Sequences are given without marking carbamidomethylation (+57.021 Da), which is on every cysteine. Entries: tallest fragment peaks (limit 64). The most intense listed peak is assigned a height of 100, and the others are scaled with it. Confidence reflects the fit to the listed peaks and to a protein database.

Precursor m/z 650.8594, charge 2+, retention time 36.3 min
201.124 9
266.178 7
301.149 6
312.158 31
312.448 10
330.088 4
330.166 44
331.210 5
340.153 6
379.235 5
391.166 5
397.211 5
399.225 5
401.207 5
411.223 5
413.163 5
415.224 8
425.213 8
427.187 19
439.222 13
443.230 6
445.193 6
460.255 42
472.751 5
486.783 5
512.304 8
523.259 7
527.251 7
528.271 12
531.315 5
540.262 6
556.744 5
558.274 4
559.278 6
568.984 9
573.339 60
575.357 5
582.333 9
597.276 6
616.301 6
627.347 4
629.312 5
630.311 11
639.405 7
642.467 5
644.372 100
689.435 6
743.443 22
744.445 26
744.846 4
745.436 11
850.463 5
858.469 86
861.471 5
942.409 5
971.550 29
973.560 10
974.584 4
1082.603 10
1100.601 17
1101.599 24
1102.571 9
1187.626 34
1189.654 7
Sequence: LSEIDVALEGVR (99%)
Modifications: none; Precursor mass error: +0.6 ppm; Intensity explained: 60%; Backbone bonds with an ion: 9 of 11; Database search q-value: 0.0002; Order not fixed by the main ion series: G10-R12
Peak annotations:
201.124 9 b2
266.178 7 ?
301.149 6 ?
312.158 31 b3-H2O
312.448 10 ?
330.088 4 ?
330.166 44 b3
331.210 5 y3
340.153 6 ?
379.235 5 ?
391.166 5 ?
397.211 5 ?
399.225 5 int IDVA
401.207 5 ?
411.223 5 ?
413.163 5 ?
415.224 8 ?
425.213 8 ?
427.187 19 ?
439.222 13 ?
443.230 6 y4-NH3
445.193 6 int SEID
460.255 42 y4
472.751 5 ?
486.783 5 ?
512.304 8 ?
523.259 7 ?
527.251 7 ?
528.271 12 ?
531.315 5 ?
540.262 6 b5-H2O
556.744 5 ?
558.274 4 b5
559.278 6 ?
568.984 9 ?
573.339 60 y5
575.357 5 ?
582.333 9 ?
597.276 6 ?
616.301 6 ?
627.347 4 y6-NH3
629.312 5 ?
630.311 11 ?
639.405 7 ?
642.467 5 ?
644.372 100 y6
689.435 6 ?
743.443 22 y7
744.445 26 ?
744.846 4 ?
745.436 11 ?
850.463 5 ?
858.469 86 y8
861.471 5 ?
942.409 5 ?
971.550 29 y9
973.560 10 ?
974.584 4 ?
1082.603 10 y10-H2O
1100.601 17 y10
1101.599 24 ?
1102.571 9 ?
1187.626 34 y11
1189.654 7 ?

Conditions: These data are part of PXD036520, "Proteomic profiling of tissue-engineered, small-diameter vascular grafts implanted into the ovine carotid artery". Species: Ovis aries. The sample was digested using trypsin. The instrument in this experiment was timsTOF Pro.